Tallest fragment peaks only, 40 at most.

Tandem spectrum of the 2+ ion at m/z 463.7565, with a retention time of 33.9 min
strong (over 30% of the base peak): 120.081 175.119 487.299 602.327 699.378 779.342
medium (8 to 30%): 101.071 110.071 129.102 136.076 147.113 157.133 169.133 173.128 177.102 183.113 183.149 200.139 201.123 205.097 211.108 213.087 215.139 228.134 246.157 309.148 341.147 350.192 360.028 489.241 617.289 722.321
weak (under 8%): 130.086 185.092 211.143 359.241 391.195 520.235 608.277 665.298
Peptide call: LNPDQLAR
Probability: 98%
Alternative assignments: none
Mods: none | Formula: C39H67N13O13 | Explained intensity: 40% | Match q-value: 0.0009
Assignments:
imm. Q: 101.07
y1: 175.12
a2: 200.14
b2-NH3: 211.11
b2: 228.13
y2: 246.16
int PDQ: 341.15
y6 2+: 350.19
y3: 359.24
y4: 487.30
y5: 602.33
y6: 699.38

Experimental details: This one is from Drosophila melanogaster. The proteins were cleaved with trypsin. Instrument: Q Exactive, HCD.